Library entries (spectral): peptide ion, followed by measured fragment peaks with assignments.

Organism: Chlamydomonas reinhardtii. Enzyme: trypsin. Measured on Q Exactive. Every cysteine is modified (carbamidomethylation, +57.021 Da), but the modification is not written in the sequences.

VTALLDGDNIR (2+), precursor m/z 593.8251
295.230 <9.4>
298.209 <10.7> internal-ALL
312.200 <10.5>
332.179 <1.1>
399.263 <13.7>
407.265 <13.3>
408.167 <14.3>
444.261 <9.3>
467.288 <11.2>
470.273 <10.5>
470.331 <8.5>
472.347 <9.0>
480.734 <11.5>
484.780 <14.6>
498.743 <4.1>
500.273 <6.3>
546.313 <9.9>
571.840 <13.4>
574.290 <21.8> y5
576.297 <9.2>
618.380 <6.2>
640.315 <8.3>
652.371 <10.9>
689.320 <100.0> y6
713.373 <14.0>
728.386 <16.3>
802.399 <54.6> y7
814.400 <6.8>
853.402 <10.4>
915.095 <2.5>
915.484 <46.5> y8
917.338 <2.5>
917.456 <12.2>
919.528 <2.6>
961.547 <3.7>
986.519 <4.9> y9
987.532 <11.5>
1045.554 <5.5>
1087.573 <17.6> y10
ID confidence: very strong, 99%